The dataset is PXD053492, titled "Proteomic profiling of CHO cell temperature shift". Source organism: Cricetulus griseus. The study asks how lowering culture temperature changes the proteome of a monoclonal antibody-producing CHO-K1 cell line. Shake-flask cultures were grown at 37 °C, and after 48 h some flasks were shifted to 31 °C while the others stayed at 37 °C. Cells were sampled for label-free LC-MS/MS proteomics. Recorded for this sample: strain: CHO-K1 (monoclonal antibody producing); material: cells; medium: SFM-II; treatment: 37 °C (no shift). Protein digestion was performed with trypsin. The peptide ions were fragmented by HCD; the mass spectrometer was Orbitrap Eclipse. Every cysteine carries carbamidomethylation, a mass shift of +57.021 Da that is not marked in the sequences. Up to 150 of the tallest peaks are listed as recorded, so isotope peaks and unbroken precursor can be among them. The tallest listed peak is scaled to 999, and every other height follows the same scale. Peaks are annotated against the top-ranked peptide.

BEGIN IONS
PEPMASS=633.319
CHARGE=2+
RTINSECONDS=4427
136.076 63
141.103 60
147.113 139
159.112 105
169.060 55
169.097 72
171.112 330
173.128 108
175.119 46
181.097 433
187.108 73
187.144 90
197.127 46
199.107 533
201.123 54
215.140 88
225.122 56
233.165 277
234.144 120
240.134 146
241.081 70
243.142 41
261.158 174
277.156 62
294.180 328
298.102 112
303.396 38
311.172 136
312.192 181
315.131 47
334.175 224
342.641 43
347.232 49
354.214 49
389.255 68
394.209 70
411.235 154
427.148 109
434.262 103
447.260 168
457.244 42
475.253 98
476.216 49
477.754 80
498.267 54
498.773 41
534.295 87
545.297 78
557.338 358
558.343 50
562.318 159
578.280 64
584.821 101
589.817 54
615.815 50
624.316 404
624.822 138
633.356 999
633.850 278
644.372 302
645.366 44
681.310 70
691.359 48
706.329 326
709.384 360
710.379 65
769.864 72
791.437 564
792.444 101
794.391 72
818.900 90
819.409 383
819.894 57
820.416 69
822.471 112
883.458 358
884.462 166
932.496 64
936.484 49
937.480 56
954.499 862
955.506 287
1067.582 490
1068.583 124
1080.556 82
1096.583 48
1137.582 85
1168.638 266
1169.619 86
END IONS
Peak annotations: 147.11 -> y1; 169.06 -> b2-NH3; 234.14 -> y2; 298.10 -> b3-NH3; 315.13 -> b3; 347.23 -> y3; 427.15 -> b4-NH3; 434.26 -> y4; 545.30 -> y5-NH3; 562.32 -> y5; 624.32 -> precursor-H2O^2; 624.82 -> precursor-H2O^2 13C; 709.38 -> y6; 822.47 -> y7; 1080.56 -> y9; 1137.58 -> y10
Peptide: QGEELFQSLSK [99%]
Molecular formula: C55H88N14O20
Matched intensity: 15%
Bond coverage: 10 of 10
Measured neutral mass: 1264.623 Da
Residues the ladder does not order: none